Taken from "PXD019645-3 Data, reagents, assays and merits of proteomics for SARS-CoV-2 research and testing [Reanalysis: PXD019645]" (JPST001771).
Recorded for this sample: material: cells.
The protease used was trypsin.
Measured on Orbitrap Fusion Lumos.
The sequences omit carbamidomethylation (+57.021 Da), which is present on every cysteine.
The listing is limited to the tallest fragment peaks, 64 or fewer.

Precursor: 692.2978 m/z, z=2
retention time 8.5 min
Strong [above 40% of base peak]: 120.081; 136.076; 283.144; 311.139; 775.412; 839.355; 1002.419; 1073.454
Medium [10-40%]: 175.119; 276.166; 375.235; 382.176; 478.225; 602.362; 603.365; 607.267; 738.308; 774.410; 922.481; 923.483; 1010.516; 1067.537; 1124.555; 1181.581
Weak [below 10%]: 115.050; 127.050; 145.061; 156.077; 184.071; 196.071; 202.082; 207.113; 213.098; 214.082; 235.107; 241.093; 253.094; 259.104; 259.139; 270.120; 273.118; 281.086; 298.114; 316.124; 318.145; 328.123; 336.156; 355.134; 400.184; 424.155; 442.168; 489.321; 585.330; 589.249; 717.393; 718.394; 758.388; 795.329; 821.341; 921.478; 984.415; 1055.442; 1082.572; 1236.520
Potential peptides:
* FYAYTMESTDR (prob. 95%)
Chemical formula: C61H86N14O21S
Calculated mass: 1382.5813 Da
Mass error: -0.2 ppm
Explained intensity: 59%
Cleavages seen: 8 of 10
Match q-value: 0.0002
Observed mass: 1382.581 Da
Order taken from the database: S8-D10
Labelled peaks: y_1 +R at 175.119, y_4 +STD at 478.225, y_5 +E at 607.267, y_6 +M at 738.308, y_7 +T at 839.355, y_8 +Y at 1002.419, y_9 +A at 1073.454, y_10 +Y at 1236.520, b_2 +FY at 311.139, b_3 +A at 382.176, y_2-NH3 at 273.118, y_7-H2O at 821.341, y_8-H2O at 984.415, y_9-H2O at 1055.442, a_2 at 283.144, internal YA-CO at 207.113, internal YA at 235.107, internal AYT-H2O at 318.145, internal AYT at 336.156, immonium F at 120.081, immonium Y at 136.076